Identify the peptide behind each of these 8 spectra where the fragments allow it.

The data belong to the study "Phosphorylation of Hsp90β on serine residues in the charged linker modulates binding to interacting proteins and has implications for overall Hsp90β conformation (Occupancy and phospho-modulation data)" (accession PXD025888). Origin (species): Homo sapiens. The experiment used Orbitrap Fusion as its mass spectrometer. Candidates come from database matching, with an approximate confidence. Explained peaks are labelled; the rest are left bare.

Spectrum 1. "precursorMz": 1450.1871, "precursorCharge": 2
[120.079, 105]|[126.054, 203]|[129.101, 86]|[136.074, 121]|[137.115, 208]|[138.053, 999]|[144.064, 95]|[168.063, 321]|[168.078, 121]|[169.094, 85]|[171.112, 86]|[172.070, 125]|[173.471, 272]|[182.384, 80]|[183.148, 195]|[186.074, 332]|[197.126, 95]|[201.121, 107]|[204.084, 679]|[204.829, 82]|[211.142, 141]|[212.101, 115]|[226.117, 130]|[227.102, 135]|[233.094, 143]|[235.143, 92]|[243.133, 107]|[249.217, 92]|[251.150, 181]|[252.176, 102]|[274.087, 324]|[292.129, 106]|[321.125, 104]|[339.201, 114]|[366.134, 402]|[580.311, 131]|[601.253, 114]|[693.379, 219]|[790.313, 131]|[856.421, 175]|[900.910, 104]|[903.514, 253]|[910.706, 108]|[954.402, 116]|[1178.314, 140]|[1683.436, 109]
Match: none found

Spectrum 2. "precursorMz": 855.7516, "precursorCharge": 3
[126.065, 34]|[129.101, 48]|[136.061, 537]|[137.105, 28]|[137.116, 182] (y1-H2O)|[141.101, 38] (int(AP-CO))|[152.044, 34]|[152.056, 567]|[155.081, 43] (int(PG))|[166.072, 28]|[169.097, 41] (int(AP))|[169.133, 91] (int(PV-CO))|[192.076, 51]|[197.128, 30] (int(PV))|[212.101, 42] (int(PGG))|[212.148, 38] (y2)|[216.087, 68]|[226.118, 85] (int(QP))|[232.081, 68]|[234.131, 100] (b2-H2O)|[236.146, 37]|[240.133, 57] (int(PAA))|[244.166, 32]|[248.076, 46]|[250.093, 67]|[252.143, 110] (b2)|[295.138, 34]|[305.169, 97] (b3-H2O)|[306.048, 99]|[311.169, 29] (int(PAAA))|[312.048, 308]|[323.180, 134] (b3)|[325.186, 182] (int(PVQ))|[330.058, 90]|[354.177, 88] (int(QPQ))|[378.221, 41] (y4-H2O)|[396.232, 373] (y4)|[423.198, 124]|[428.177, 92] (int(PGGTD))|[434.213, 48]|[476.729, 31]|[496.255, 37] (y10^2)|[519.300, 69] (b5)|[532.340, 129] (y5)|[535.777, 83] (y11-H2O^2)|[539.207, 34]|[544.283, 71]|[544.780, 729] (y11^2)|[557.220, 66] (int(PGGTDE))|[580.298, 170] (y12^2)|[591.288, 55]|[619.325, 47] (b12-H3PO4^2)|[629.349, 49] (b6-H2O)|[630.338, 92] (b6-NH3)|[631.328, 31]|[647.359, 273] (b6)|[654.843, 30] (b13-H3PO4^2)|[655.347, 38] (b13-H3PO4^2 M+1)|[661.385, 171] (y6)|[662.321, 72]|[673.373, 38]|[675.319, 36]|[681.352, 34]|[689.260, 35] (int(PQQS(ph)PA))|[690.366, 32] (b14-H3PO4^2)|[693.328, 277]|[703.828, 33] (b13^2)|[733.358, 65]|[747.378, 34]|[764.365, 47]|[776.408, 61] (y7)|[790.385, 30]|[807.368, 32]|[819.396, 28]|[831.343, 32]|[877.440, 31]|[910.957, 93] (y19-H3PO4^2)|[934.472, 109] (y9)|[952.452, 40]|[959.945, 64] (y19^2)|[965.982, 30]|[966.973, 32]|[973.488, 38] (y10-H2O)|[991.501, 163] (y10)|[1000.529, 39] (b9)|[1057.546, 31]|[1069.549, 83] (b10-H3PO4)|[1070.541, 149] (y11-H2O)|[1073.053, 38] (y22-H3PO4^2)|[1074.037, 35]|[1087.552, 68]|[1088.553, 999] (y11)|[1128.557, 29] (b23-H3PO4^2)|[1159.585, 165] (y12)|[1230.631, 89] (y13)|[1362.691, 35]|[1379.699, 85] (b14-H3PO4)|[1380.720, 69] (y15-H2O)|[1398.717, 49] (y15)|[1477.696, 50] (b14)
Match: DK(+8)APVQPQQS(ph)PAAAPGGTDEK(+8)PSGK(+8)
How sure: 0.99
Close rivals: -
Calculated monoisotopic mass: 2564.2334 Da
Explained intensity: 64%
From protein: 26S proteasome non-ATPase regulatory subunit 2 (PSMD2, Q13200)
Location: 7-31

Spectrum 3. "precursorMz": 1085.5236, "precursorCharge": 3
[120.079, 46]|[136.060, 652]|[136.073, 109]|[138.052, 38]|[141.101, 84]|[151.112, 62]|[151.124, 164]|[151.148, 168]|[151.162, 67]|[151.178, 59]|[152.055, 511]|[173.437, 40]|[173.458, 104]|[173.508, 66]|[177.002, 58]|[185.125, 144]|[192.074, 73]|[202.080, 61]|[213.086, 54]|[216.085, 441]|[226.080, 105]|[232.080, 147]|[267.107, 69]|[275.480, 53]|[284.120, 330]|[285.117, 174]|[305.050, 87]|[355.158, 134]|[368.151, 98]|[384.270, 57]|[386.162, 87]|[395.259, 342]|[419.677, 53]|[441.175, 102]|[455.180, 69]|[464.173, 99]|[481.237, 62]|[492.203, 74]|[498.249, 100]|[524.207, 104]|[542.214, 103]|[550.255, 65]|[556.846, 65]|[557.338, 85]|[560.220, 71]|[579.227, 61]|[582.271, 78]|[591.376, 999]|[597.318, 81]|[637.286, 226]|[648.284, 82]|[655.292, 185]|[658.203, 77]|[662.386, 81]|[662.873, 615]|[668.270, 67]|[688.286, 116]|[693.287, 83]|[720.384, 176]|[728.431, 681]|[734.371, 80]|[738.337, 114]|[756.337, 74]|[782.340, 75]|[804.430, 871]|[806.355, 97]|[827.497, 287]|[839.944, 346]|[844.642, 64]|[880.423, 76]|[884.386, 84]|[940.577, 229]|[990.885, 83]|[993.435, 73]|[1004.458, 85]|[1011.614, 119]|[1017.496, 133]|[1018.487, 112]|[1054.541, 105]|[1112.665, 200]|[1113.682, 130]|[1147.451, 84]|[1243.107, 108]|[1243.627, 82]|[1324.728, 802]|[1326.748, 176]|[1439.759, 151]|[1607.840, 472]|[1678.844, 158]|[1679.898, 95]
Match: unassigned

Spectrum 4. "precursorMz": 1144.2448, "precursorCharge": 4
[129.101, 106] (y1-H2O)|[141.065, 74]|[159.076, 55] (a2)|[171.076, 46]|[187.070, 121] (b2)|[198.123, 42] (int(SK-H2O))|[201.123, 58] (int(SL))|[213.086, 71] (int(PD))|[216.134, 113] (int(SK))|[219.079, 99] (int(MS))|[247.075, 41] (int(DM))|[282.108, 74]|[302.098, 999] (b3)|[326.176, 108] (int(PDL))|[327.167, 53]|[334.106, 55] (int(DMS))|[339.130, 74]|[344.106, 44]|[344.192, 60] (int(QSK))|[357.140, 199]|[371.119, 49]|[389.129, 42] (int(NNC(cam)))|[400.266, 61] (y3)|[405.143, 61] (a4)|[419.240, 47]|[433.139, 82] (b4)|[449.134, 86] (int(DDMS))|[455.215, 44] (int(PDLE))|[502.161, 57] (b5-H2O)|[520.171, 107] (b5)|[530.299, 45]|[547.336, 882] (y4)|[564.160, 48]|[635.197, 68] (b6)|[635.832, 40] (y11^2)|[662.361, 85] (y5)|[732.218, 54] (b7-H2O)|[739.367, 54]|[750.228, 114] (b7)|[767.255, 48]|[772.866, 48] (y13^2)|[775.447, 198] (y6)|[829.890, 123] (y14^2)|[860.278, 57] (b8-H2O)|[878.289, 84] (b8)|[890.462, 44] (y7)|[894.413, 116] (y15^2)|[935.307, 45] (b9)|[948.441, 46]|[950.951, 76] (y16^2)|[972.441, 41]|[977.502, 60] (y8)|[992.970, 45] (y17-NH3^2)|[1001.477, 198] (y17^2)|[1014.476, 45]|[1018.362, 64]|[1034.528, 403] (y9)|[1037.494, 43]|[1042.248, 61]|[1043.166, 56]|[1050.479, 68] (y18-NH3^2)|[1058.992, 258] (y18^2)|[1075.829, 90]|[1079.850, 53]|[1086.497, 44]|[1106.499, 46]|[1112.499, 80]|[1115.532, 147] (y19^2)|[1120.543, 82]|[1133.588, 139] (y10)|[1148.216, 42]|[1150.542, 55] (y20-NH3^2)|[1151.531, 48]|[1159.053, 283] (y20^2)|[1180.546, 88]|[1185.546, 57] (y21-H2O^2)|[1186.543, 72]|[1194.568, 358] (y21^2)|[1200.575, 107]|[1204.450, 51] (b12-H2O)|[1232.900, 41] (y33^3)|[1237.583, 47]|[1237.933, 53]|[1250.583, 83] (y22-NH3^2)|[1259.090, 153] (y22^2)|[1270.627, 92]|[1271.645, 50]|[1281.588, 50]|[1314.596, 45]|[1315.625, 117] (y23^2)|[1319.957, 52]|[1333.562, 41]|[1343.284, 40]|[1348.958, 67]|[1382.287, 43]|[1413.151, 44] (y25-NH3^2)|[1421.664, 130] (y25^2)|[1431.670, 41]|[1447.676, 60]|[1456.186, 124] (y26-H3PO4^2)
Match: ADDMSDDQGTSVQSKS(ph)PDLEASLDTLENNC(cam)HVGSDIDFRPK
How sure: 0.90
Close rivals: -
Calculated monoisotopic mass: 4572.9534 Da
Explained intensity: 73%
From protein: Chromatin assembly factor 1 subunit A (CHAF1A, Q13111)
Location: 50-90

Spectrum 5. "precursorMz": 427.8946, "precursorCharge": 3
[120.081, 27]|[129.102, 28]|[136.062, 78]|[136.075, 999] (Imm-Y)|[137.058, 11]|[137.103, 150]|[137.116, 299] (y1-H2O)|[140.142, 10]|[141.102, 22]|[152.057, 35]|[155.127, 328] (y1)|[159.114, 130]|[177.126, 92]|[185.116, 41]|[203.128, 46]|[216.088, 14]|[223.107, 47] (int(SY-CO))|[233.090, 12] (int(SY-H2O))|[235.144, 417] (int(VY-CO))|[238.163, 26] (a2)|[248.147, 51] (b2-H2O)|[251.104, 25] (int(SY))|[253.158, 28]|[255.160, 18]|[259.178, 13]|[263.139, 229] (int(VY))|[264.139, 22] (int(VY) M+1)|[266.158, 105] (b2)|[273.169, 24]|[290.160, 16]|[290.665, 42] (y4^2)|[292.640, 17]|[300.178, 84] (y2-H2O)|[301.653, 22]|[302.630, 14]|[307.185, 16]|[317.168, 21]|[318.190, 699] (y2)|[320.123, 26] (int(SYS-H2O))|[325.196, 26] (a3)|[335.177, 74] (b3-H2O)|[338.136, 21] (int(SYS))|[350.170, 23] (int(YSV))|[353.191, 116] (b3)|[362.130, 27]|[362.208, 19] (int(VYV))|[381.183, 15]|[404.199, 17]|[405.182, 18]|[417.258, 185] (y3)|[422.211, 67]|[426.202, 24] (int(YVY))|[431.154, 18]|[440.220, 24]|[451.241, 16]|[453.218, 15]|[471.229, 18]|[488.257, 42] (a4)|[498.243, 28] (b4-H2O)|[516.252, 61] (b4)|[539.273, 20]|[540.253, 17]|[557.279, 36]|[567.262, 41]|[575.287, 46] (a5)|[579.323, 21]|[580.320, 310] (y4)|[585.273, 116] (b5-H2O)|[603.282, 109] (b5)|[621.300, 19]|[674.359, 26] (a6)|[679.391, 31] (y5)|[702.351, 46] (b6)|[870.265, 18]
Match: K(+8)ESYSVYVYK(+8)
How sure: 0.99
Close rivals: -
Calculated monoisotopic mass: 1280.6624 Da
Explained intensity: 79%

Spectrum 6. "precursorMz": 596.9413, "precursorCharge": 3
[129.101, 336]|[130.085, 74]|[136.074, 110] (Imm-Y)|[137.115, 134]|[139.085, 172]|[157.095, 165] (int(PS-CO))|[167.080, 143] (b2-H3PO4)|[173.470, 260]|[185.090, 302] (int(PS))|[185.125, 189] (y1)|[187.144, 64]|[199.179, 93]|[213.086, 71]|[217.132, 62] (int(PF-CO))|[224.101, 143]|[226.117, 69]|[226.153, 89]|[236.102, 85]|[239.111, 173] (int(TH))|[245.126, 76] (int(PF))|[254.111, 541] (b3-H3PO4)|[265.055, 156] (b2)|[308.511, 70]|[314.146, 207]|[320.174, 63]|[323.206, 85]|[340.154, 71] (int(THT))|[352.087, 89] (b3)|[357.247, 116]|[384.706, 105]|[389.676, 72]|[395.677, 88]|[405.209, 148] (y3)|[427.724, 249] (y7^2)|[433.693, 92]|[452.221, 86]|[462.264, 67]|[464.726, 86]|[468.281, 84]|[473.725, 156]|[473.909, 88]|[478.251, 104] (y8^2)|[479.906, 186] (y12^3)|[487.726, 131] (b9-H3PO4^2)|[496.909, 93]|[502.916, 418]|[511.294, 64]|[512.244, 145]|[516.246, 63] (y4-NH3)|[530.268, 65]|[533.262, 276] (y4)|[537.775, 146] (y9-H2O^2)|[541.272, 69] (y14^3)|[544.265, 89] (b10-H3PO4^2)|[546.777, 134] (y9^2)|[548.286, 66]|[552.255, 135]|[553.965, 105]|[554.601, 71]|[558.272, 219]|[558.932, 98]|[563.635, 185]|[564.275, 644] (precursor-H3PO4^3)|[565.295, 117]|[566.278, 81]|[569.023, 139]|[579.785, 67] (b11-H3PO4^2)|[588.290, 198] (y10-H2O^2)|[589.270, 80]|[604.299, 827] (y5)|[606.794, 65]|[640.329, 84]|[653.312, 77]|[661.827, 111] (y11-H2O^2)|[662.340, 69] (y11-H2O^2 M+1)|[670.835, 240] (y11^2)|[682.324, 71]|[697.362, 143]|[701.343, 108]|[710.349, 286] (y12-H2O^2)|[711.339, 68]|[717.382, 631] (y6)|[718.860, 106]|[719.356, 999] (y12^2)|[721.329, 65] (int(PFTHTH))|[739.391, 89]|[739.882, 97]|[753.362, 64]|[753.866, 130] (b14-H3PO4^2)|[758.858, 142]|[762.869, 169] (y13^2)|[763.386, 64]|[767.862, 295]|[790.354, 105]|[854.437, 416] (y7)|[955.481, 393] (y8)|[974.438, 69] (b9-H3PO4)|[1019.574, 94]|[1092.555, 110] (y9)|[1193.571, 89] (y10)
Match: S(ph)PSPFTHTHLAQGYR(+10)
How sure: 0.65
Close rivals: SPS(ph)PFTHTHLAQGYR(+10) 0.35
These differ only in where the modification sits.
From protein: Breast cancer type 1 susceptibility protein (BRCA1, P38398)
Location: 1189-1203

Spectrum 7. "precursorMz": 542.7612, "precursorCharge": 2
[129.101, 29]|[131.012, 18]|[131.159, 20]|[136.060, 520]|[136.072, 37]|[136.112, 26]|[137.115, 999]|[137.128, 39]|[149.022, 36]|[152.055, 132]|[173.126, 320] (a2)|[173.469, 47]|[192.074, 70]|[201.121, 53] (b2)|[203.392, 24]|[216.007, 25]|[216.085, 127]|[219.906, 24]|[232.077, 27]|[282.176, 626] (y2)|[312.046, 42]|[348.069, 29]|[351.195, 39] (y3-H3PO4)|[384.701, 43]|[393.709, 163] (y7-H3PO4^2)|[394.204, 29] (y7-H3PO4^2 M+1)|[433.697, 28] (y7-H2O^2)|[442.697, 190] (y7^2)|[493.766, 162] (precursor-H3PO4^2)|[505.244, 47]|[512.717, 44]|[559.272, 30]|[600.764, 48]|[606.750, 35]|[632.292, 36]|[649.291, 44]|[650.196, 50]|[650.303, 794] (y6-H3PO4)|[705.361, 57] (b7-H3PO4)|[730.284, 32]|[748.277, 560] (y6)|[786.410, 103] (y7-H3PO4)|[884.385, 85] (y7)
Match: SIK(+8)PSDS(ph)PR(+10)
How sure: 0.95
Close rivals: -
Calculated monoisotopic mass: 1083.5081 Da
Explained intensity: 55%
From protein: Zinc finger protein 592 (ZNF592, Q92610)
Location: 342-350

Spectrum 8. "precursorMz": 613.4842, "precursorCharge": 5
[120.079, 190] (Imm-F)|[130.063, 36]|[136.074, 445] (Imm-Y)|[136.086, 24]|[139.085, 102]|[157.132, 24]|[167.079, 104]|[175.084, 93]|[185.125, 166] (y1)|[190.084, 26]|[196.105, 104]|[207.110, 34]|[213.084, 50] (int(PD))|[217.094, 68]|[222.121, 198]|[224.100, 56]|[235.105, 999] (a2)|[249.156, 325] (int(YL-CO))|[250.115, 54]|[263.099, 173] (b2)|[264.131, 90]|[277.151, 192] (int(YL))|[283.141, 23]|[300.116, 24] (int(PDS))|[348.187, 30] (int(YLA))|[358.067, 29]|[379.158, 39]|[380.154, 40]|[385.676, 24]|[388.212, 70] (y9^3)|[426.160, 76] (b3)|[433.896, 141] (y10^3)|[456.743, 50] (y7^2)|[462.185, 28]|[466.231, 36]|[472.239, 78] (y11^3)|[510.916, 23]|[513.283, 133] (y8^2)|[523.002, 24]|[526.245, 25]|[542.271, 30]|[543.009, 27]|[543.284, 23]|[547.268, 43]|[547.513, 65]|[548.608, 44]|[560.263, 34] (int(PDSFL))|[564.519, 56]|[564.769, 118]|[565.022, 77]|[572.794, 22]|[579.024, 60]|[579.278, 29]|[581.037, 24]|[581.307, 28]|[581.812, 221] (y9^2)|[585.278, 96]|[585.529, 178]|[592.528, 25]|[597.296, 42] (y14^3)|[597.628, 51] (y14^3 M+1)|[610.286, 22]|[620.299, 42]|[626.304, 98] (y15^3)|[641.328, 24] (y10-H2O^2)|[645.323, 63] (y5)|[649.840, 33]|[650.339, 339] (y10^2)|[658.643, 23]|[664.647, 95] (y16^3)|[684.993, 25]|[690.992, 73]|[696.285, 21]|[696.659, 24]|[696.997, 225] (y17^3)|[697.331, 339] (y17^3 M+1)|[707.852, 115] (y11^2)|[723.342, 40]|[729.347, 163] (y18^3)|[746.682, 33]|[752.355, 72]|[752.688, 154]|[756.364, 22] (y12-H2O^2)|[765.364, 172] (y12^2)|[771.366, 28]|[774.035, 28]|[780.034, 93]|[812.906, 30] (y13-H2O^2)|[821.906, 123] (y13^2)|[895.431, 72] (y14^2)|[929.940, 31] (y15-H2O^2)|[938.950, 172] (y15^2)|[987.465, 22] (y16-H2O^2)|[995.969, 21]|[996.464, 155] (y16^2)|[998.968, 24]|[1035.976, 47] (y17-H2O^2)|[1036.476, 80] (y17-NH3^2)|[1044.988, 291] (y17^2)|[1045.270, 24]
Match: DFYLATS(ph)PPDSFLDDHHLTR(+10)PHPER(+10)
How sure: 0.90
Close rivals: DFYLAT(ph)SPPDSFLDDHHLTR(+10)PHPER(+10) 0.10
These differ only in where the modification sits.
Calculated monoisotopic mass: 3062.3827 Da
Explained intensity: 67%
From protein: 5'-AMP-activated protein kinase catalytic subunit alpha-1 (PRKAA1, Q13131)
Location: 350-374